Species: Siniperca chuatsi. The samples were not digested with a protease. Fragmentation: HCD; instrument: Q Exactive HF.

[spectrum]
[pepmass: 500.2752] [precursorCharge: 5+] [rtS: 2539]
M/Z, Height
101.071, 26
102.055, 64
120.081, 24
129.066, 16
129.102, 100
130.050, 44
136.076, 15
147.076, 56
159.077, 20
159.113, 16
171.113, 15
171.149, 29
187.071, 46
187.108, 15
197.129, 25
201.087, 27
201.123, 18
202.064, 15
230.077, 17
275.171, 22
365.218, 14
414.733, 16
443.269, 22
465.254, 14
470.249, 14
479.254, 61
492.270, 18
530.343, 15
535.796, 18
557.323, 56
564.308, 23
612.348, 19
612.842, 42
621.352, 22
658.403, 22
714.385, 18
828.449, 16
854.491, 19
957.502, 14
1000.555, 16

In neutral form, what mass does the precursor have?
Mass (neutral) 2496.340 Da, computed as (m/z − 1.00728) × 5.

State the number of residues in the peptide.
22 residues in total.

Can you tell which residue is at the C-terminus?
Glutamine (Q)

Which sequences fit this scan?
KKQADSVAELGEQIDNLQRVKQ
How sure: 0.99

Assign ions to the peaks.
129.102 b2 2+ | 102.055 Imm-E | 479.254 b9 2+ | 147.076 y1 | 557.323 y9 2+ | 187.071 internal-AD | 130.050 y1-NH3 | 612.842 y10-NH3 2+ | 201.087 internal-AE | 101.071 Imm-Q | 564.308 b11 2+ | 443.269 y7 2+ | 658.403 y5 | 621.352 y10 2+ | 275.171 y2 | 159.077 internal-AD-CO | 612.348 y10-H2O 2+ | 714.385 y12 2+ | 492.270 y8-NH3 2+ | 535.796 b10 2+ | 230.077 internal-DN | 414.733 b8 2+ | 159.113 internal-SV-CO | 129.066 y1-H2O | 1000.555 y8 | 530.343 y4 | 171.113 internal-VA | 187.108 internal-SV | 470.249 b9-H2O 2+ | 957.502 b9

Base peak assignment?
Peak at m/z 129.102, assigned b2 2+: the first 2 residues (KK), charge 2+.

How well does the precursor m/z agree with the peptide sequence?
Computed m/z 500.2732, giving +4.0 ppm error.

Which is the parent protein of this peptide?
Fast skeletal muscle myosin heavy chain isoform 2 (G0YU49), residues 1197 to 1218 (shared; other genes: 3).